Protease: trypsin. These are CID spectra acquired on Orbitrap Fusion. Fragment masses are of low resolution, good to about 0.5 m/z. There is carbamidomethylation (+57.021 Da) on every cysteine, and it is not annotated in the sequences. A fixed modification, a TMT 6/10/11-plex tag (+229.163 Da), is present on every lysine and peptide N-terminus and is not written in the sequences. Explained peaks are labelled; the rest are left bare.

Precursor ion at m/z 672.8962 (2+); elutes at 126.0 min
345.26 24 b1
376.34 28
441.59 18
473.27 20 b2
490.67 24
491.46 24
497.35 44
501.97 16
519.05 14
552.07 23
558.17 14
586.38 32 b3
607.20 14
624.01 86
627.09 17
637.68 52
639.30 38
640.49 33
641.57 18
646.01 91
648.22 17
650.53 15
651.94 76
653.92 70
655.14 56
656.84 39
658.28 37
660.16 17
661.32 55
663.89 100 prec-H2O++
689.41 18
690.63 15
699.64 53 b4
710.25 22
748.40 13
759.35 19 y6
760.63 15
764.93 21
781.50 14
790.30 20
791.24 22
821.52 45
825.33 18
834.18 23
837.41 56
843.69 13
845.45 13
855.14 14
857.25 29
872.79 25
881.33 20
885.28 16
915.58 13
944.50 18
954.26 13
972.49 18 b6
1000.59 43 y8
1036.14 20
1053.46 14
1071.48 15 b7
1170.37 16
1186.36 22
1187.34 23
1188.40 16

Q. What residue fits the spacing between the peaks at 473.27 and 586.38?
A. The interval measures 113.11 and matches leucine or isoleucine (L/I), residue mass 113.08.

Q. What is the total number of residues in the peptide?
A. The peptide is 9 residues long.

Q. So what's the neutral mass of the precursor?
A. 1343.778 Da [(m/z − 1.00728) × 2].

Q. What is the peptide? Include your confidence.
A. DQLIWSVVR - secure

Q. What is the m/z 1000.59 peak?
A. The annotation at m/z 1000.59 is y8, which stands for the last 8 residues (QLIWSVVR), charge 1+.

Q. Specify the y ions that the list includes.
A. y6 and y8.